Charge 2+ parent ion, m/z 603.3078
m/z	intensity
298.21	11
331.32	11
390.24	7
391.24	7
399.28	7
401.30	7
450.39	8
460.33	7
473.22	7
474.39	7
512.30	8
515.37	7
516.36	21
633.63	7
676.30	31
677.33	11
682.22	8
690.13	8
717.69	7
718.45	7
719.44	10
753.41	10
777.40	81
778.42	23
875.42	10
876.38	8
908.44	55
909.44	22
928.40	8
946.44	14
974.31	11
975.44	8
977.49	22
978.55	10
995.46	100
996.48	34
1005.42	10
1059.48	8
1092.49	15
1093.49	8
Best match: LPSMTESEAIK
P(correct): 0.99
PTMs: none
Molecular formula: C51H88N12O19S
Precursor error: +0.1 ppm
Backbone bonds with an ion: 9 of 10
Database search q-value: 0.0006
Species: Bdellovibrio bacteriovorus
Order taken from the database: E6-S7
Peak assignments: y(9)+ at 995.46; y(7)+ at 777.40; y(8)+ at 908.44; y(9)+ iso1 at 996.48; y(6)+ at 676.30; y(7)+ iso1 at 778.42; y(8)+ iso1 at 909.44; y(9)-H2O+ at 977.49; y(10)+ at 1092.49; b(9)+ at 946.44; y(6)+ iso1 at 677.33; b(3)+ at 298.21; y(3)+ at 331.32; b(8)+ at 875.42; y(9)-H2O+ iso1 at 978.55; b(9)-H2O+ at 928.40; y(10)+ iso1 at 1093.49; b(5)-H2O+ at 512.30; b(10)+ at 1059.48; y(4)+ at 460.33; a(4)+ at 401.30

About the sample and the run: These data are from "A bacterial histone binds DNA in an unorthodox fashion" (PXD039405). Digestion enzyme: trypsin. The fragmentation method was CID. Expect fragment mass errors of up to 0.5 m/z.